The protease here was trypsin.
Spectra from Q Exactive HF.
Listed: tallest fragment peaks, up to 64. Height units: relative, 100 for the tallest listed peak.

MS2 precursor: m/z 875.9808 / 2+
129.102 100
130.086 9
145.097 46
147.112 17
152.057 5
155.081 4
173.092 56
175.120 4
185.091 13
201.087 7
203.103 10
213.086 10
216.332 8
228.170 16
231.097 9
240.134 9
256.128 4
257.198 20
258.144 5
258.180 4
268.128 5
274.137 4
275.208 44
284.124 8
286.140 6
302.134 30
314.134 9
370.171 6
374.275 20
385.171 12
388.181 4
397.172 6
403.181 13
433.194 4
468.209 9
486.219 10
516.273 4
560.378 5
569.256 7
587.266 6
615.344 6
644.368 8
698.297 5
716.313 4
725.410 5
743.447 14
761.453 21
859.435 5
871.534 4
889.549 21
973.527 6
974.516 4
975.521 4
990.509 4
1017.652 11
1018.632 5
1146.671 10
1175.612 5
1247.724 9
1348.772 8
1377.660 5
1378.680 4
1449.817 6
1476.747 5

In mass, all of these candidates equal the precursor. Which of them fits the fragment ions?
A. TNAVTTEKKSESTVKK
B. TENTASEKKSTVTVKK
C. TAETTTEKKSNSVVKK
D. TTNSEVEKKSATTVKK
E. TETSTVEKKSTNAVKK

TAETTTEKKSNSVVKK (C). Matched b and y ions per candidate: 6 for A, 6 for B, 18 for C, 7 for D and 6 for E.

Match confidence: almost certain
Fragment matches: y1-18 (129.102), b2 (173.092), a2 (145.097), y2 (275.208), b3 (302.134), y8 (889.549), y7 (761.453), y3 (374.275), y2-18 (257.198), y1 (147.112), int. VK (228.170), y7-18 (743.447), b4 (403.181), int. TT-18 (185.091), b4-18 (385.171), y9 (1017.652), b5-18 (486.219), int. ET-18 (213.086), y10 (1146.671), int. TT (203.103), y11 (1247.724), int. ET (231.097), int. EK-18 (240.134), y1-17 (130.086), y12 (1348.772), b3-18 (284.124), int. AE (201.087), b6-18 (587.266), y13 (1449.817), y5 (560.378), b14 (1476.747), b13 (1377.660), int. EK (258.144), y13^2 (725.410), a3 (274.137), y2-17 (258.180), b7-18 (716.313), y8-18 (871.534), int. ETTT (433.194), int. SNSV (388.181), b9 (990.509), b2-18 (155.081)